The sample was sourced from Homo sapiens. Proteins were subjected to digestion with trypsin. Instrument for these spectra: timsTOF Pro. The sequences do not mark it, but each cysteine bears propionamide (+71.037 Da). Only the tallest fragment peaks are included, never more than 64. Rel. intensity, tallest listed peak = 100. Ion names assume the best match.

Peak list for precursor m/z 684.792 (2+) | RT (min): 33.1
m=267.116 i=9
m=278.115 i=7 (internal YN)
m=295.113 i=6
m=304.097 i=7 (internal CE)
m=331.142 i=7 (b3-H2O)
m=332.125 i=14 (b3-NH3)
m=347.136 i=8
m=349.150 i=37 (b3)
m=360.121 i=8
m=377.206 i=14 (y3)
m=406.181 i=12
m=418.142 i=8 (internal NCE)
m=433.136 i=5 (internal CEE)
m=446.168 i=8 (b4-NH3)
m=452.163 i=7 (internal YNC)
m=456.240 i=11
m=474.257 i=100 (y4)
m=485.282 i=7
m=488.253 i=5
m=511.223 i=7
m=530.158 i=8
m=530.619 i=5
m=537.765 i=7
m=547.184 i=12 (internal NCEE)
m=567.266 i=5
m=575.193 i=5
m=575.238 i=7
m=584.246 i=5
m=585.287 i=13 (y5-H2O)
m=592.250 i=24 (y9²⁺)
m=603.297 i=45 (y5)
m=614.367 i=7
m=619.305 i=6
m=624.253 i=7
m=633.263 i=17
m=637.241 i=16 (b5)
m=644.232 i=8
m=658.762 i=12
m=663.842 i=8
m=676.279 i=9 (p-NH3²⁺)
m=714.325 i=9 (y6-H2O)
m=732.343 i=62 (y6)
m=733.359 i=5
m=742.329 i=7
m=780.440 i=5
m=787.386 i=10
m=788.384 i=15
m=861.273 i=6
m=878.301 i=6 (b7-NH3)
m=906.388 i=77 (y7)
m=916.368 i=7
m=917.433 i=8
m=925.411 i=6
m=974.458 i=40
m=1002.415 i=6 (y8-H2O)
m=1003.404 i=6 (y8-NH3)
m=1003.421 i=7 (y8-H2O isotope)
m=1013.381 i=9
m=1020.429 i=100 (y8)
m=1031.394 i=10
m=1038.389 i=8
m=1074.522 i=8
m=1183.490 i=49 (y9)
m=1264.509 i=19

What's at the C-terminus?
K = lysine.

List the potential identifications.
NAYNCEEPTEK (confidence 99%)

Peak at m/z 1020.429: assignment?
The m/z 1020.429 peak is y8, meaning the last 8 residues (NCEEPTEK), charge 1+.